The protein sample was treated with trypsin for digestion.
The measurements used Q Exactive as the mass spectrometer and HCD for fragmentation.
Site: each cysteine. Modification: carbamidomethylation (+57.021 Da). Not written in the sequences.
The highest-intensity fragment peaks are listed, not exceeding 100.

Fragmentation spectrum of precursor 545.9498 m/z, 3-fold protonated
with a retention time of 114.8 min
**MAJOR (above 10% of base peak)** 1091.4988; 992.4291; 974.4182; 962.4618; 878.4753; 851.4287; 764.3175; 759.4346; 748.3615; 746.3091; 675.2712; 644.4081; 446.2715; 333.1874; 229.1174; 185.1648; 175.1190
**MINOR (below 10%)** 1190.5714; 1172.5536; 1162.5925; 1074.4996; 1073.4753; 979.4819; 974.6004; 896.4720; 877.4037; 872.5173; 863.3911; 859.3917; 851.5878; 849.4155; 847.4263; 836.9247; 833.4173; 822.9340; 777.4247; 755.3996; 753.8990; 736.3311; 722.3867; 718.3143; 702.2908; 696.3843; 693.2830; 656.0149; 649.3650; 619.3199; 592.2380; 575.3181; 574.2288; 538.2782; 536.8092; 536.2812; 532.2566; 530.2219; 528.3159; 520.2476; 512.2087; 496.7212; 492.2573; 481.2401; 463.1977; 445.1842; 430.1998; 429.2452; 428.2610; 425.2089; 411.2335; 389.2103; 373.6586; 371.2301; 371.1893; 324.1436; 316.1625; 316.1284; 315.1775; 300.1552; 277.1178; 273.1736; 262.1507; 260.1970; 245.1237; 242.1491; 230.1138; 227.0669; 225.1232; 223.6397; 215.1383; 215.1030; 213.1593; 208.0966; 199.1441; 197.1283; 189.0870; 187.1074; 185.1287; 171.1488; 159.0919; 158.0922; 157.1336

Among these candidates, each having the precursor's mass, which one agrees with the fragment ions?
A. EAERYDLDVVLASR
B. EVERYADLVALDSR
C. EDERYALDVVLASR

C; EDERYALDVVLASR.

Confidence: 99%
Fragment matches: AL-28 internal (157.1336) | y1-17 (158.0922) | VV-28 internal (171.1488) | y1 (175.1190) | AL internal (185.1287) | VL-28 internal (185.1648) | DV-28 internal (187.1074) | VV internal (199.1441) | VL internal (213.1593) | DV internal (215.1030) | y4^2+ (223.6397) | b2-18 (227.0669) | LD internal (229.1174) | y2-17 (245.1237) | y2 (262.1507) | y5^2+ (273.1736) | ALD internal (300.1552) | y3-18 (315.1775) | y3-17 (316.1625) | y3 (333.1874) | VLAS internal (371.2301) | b6-18^2+ (373.6586) | y4-18 (428.2610) | y4-17 (429.2452) | b7-18^2+ (430.1998) | y4 (446.2715) | b8^2+ (496.7212) | b4-18 (512.2087) | ERYA internal (520.2476) | y5-17 (528.3159) | b4 (530.2219) | y6 (644.4081) | b5-18 (675.2712) | b5 (693.2830) | y12^2+ (696.3843) | b6-18 (746.3091) | y13^2+ (753.8990) | y7 (759.4346) | b6 (764.3175) | b7-18 (859.3917) | y8 (872.5173) | b7 (877.4037) | b8-18 (974.4182) | b8 (992.4291) | b9 (1091.4988) | b10-18 (1172.5536) | b10 (1190.5714)
Another precursor seems to contribute: LQEFWELK, 2+, precursor 546.79. Ions: b2 (242.1491) | y2 (260.1970) | b3 (371.1893) | y4 (575.3181) | y5 (722.3867) | y6 (851.4287) | y7 (979.4819)